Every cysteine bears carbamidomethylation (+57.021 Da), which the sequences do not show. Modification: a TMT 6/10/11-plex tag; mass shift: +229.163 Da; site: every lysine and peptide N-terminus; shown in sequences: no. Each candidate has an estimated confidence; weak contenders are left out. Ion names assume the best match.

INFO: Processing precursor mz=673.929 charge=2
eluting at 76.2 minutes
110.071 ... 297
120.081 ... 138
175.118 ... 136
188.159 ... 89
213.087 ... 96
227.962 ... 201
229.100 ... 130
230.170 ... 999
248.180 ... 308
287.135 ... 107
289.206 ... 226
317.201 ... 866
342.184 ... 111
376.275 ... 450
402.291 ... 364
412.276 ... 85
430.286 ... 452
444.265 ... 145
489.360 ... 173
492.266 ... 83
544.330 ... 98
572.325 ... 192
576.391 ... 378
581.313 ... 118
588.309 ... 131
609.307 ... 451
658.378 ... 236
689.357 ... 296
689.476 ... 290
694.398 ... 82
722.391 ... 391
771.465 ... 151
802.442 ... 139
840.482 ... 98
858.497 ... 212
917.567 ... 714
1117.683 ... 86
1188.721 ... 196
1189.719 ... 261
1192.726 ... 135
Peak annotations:
m/z 229.10: PM internal
m/z 230.17: intact tag
m/z 289.21: a1
m/z 317.20: b1
m/z 342.18: LPM internal
m/z 376.28: y1
m/z 402.29: a2
m/z 412.28: b2-H2O
m/z 430.29: b2
m/z 489.36: y2
m/z 576.39: y3
m/z 658.38: b4
m/z 689.48: y4
m/z 771.47: b5
m/z 840.48: b6-H2O
m/z 858.50: b6
m/z 917.57: y6
Best hit: SLPMLSIK
Assignment confidence: confident, 99%
Chemical formula: C56[13C]8H113N11[15N]2O15S; Intensity explained: 59%; Bond coverage: 6 of 7; Measured neutral mass: 1345.843 Da; Order not fixed by the main ion series: P3-M4

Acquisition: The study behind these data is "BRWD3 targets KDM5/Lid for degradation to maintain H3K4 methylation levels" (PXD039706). Sample origin: Drosophila melanogaster. The sample: material: embryos; time: 18-24 h after egg laying; extract: anti-HA immunoprecipitation; mixed conditions: BRWD3-HA IP and Oregon-R control IP, 3 replicates each. The proteins underwent trypsin digestion. MS/MS on Orbitrap Fusion, fragmentation by HCD.